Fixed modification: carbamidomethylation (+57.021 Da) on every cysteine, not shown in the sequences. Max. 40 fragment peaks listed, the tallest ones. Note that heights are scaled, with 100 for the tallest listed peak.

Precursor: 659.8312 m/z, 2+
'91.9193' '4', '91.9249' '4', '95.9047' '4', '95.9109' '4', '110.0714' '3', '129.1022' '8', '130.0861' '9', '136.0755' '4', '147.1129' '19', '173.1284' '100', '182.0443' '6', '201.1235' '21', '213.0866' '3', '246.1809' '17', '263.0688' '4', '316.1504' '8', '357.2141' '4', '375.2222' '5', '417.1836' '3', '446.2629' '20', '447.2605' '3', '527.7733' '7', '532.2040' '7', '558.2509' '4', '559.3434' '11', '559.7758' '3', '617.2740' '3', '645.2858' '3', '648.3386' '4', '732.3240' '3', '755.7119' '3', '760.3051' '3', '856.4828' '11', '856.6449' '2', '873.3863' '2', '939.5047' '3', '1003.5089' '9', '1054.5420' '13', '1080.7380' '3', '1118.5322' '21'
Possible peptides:
1) SLDM[Oxidation]D[Dehydrated]SIIAEVK [0.70]
2) SLDM[Oxidation]DS[Dehydrated]IIAEVK [0.15]
Localization is not certain.
Species: Homo sapiens; Neutral mass: 1317.648 Da
Assignments (top candidate): {"147.1129": "y1+", "246.1809": "y2+", "375.2222": "y3+", "446.2629": "y4+", "559.3434": "y5+", "856.4828": "y8+", "1003.5089": "y9+", "1118.5322": "y10+", "559.7758": "y10++", "201.1235": "b2+", "316.1504": "b3+", "760.3051": "b7+", "873.3863": "b8+", "129.1022": "y1-H2O+", "130.0861": "y1-NH3+", "357.2141": "y3-H2O+", "1054.5420": "y10-CH4SO+", "527.7733": "y10-CH4SO++", "173.1284": "a2+", "732.3240": "a7+", "263.0688": "int. DM[Oxidation]"}

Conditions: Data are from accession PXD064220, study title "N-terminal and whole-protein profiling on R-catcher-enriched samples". The sample was taken from Homo sapiens. Experimental condition: material: cell line lysate, R-catcher-enriched proteins; treatment: R-catcher pull-down (N-terminal arginylation binder); extract: whole-protein tryptic digest, high-pH RPLC fractionated; fraction: high-pH fraction 01. The sample was digested using trypsin. Fragmentation by HCD; spectra measured on Q Exactive.